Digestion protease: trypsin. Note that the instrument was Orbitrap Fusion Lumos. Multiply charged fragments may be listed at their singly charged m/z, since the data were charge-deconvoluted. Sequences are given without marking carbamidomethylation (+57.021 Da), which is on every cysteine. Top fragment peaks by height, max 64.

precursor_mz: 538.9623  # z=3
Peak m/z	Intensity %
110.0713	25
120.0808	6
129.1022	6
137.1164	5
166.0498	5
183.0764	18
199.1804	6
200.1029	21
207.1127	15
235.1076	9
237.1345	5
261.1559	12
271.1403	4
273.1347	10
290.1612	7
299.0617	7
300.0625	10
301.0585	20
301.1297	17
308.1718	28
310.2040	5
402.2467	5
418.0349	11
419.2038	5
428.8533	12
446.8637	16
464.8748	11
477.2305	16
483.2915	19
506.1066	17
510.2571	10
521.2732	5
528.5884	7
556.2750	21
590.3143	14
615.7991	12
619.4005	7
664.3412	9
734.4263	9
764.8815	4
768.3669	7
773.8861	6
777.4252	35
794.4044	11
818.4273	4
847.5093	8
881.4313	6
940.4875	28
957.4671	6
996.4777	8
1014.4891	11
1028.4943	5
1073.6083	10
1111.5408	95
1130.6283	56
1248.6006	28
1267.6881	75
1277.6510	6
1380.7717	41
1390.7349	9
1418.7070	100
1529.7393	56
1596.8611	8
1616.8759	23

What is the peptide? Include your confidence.
SFLHGPELDK[Label:13C(6)15N(2)]GQLR[Label:13C(6)15N(4)] - 0.99

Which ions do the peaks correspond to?
110.0713: H immonium
120.0808: F immonium
207.1127: a2
235.1076: b2
308.1718: int. LHG
310.2040: y5(2+)
483.2915: y4
619.4005: y5
734.4263: y6
768.3669: b7
847.5093: y7
996.4777: b9
1073.6083: y9
1130.6283: y10
1267.6881: y11
1380.7717: y12

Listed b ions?
b2, b7 and b9.

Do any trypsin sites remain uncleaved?
No, none.

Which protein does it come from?
CD70 antigen (CD70, P32970), residues 84 to 97.

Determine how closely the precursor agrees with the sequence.
The error is +0.4 ppm relative to the theoretical m/z of 538.9621.